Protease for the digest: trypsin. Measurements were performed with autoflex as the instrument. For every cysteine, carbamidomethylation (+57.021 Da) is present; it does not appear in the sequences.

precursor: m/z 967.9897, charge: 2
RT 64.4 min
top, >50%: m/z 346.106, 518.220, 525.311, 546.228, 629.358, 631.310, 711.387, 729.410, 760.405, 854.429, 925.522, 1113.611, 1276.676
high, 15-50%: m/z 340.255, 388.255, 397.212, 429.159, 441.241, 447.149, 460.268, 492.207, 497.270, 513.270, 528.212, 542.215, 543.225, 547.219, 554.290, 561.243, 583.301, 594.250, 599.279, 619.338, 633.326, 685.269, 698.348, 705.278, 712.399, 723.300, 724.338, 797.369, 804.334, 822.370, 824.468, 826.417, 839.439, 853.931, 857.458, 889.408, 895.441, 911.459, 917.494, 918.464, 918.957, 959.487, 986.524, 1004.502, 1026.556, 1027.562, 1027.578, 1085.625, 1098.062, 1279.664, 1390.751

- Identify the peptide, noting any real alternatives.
  VEGMEIYSTTLWHLQK, 0.99

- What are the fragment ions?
  m/z 388.255: y3
m/z 525.311: y4
m/z 528.212: b5-H2O
m/z 546.228: b5
m/z 711.387: y5
m/z 822.370: b7
m/z 824.468: y6
m/z 853.931: y14^2+
m/z 854.429: y14^2+ M+1
m/z 918.464: y15^2+
m/z 925.522: y7
m/z 959.487: precursor-NH3^2+
m/z 1026.556: y8
m/z 1027.562: y8 M+1
m/z 1113.611: y9
m/z 1276.676: y10

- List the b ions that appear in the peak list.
  b5 and b7.

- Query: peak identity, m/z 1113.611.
  mz=1113.611; ion=y9; description=the last 9 residues (STTLWHLQK), charge 1+

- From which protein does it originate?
  Cell division cycle protein 27 homolog (CDC27, P30260), residues 533 to 548.

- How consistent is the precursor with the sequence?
  The calculated m/z comes out at 967.9877, for an error of +2.1 ppm.